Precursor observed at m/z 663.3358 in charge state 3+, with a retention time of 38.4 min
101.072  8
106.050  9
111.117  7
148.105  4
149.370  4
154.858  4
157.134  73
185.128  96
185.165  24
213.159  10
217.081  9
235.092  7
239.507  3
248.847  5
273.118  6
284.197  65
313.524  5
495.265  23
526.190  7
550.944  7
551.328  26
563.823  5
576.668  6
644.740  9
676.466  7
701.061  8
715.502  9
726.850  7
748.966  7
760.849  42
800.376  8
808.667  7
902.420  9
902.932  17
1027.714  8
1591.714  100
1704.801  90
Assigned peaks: {"106.05": "y1 +S", "235.09": "y2 +E", "760.85": "y14 2+", "1591.71": "y15 +A", "1704.80": "y16 +L", "185.13": "b2 +AL", "284.20": "b3 +V", "217.08": "y2-H2O", "157.13": "a2", "185.17": "internal-LV-CO", "213.16": "internal-LV", "273.12": "internal-GQS", "101.07": "immonium Q"}
Leading candidate: ALVLAGQSQGKEDKEAQES
Confidence: highly likely
Other candidates: -
Molecular formula: C82H138N24O33
Error: -0.1 ppm
Matched intensity: 73%
From protein: Gastric inhibitory polypeptide (Gip, P48756)
Taxon: Mus musculus

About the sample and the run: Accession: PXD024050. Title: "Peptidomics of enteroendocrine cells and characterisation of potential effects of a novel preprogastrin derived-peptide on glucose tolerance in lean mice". Sample from Mus musculus. The spectra come from peptides that were not subjected to protease digestion. Acquisition instrument: Q Exactive.